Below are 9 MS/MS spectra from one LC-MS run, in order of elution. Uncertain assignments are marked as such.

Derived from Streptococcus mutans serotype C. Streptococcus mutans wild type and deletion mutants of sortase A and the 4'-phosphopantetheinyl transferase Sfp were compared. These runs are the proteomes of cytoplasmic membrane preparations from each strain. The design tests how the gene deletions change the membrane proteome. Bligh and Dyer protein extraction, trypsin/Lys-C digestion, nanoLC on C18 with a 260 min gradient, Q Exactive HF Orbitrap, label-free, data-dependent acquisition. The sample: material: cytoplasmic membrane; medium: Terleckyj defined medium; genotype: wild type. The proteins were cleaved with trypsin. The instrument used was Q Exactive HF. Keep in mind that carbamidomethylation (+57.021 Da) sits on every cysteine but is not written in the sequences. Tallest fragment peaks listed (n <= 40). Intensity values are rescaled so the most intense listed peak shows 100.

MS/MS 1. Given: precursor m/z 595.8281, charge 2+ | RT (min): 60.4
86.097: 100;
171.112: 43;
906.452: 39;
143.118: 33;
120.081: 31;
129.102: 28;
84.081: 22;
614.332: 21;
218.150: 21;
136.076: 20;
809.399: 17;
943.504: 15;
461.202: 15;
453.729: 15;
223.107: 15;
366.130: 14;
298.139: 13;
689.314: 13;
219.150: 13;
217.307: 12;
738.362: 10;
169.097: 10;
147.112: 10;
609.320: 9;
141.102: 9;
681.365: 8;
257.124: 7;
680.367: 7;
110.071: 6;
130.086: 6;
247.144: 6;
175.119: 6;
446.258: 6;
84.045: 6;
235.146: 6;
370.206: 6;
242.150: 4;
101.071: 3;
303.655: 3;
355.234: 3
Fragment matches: 86.10 is imm L/I, 171.11 is b2, 906.45 is y8, 143.12 is a2, 129.10 is y1-18, 84.08 is imm K-17, 218.15 is y2, 136.08 is imm Y, 809.40 is y7, 461.20 is int(PAEY), 453.73 is y8^2, 298.14 is int(PAE), 689.31 is int(PAEYLD), 738.36 is y6, 169.10 is int(PA), 147.11 is y1, 609.32 is y5, 141.10 is int(PA-28), 130.09 is y1-17, 446.26 is y4, 84.05 is imm E-18
Candidate: AVIPAEYLDAK at M+1 (confidence 0.90)
Molecular formula: C55H88N12O17
Monoisotopic mass: 1188.6390 Da
Backbone bonds with an ion: 8 of 10

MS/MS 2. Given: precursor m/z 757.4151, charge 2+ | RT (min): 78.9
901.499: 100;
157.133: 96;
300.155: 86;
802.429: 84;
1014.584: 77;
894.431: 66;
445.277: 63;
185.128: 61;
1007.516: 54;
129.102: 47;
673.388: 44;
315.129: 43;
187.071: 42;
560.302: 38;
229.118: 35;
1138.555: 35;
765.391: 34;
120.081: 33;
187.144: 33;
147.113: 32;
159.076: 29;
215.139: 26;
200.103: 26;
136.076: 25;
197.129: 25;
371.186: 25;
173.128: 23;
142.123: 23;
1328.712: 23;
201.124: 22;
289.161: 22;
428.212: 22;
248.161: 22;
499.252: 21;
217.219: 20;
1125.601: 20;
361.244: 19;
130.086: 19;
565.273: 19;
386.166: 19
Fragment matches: no ion series assigned
Candidate: no reliable match
Some peaks fit a peptide that may have been co-isolated: ALDAQLVEIDGQLK [z=2] - 147.11 is y1, 185.13 is b2, 300.16 is b3, 445.28 is y4, 499.25 is b5, 560.30 is y5, 673.39 is y6, 802.43 is y7, 901.50 is y8, 1014.58 is y9, 1328.71 is y12

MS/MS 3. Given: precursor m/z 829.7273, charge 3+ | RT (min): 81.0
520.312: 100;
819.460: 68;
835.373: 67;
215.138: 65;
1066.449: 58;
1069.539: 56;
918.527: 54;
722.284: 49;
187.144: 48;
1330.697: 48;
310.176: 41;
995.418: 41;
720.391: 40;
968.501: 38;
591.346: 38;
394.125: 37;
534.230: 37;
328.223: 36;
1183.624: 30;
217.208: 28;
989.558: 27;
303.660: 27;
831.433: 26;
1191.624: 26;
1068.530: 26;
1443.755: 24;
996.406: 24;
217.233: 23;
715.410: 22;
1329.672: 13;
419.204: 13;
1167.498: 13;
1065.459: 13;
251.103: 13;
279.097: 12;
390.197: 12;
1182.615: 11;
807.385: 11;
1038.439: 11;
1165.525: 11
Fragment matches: no ion series assigned
Candidate: no peptide assigned

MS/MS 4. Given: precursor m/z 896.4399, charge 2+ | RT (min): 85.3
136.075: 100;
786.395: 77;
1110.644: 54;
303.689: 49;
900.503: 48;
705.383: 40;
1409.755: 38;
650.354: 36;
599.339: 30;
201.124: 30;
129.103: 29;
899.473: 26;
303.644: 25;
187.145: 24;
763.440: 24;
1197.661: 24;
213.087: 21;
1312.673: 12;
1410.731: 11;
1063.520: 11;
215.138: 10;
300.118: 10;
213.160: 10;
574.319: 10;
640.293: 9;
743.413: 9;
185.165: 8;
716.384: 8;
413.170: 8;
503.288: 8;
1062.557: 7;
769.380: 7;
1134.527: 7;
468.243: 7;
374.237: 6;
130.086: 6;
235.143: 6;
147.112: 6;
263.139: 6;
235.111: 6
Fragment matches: no ion series assigned
Candidate: unknown

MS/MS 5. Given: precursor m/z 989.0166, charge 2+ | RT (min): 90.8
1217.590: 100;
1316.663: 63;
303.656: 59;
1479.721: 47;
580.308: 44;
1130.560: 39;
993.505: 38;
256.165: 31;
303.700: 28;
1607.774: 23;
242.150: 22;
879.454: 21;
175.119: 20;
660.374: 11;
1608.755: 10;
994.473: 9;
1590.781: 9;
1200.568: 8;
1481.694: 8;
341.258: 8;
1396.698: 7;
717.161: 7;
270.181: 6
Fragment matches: no ion series assigned
Candidate: no reliable match
Some peaks fit a peptide that may have been co-isolated: VGVLQYVSHNALDEIYR [z=2] - 175.12 is y1, 256.17 is b3, 580.31 is y4, 660.37 is b6, 879.45 is y7, 993.51 is y8, 1130.56 is y9, 1217.59 is y10, 1316.66 is y11, 1479.72 is y12, 1607.77 is y13

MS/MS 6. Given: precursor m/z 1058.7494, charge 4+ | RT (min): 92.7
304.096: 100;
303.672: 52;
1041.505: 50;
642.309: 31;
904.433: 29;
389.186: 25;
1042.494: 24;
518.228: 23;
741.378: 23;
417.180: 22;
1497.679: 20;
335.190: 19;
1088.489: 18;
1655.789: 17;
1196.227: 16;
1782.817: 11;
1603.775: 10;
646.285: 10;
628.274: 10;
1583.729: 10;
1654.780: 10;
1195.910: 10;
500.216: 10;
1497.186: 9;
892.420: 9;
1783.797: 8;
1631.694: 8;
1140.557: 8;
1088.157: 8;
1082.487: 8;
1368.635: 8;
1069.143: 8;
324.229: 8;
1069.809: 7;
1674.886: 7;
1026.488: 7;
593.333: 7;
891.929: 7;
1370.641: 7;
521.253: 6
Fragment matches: no ion series assigned
Candidate: not identified

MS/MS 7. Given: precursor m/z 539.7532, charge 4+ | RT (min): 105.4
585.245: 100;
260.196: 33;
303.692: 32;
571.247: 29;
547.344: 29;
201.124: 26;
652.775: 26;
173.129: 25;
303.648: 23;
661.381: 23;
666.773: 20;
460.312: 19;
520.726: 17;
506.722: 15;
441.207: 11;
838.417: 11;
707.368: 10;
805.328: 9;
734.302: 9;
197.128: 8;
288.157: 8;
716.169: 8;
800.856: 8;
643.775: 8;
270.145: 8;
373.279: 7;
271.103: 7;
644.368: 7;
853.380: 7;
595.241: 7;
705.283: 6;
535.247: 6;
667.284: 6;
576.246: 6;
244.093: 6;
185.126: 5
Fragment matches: no ion series assigned
Candidate: unassigned

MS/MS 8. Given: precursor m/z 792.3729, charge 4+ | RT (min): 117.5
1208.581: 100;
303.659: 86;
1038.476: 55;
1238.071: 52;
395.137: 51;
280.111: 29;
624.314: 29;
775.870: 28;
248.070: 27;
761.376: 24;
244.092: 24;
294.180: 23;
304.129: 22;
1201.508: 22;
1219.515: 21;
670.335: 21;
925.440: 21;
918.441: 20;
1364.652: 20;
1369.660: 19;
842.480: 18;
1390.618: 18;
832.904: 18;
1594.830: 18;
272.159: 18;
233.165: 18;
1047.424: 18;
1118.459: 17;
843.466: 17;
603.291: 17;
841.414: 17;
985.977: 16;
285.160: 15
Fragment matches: no ion series assigned
Candidate: unknown

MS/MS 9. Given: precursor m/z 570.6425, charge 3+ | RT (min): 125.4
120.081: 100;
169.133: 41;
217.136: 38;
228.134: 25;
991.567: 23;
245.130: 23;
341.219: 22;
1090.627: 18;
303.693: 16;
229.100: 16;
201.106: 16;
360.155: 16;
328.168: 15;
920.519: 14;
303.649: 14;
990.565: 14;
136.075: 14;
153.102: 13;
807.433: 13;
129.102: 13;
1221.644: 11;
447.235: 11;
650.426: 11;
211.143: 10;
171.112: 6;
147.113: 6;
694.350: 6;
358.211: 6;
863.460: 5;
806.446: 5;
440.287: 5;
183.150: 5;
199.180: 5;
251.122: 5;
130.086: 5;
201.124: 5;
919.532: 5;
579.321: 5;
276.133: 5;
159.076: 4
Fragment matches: 120.08 is imm F, 228.13 is b2, 341.22 is b3, 136.08 is imm Y, 129.10 is y1-18, 147.11 is y1, 130.09 is y1-17
Candidate: LNLLDNAVLAESFYK (confidence 0.40)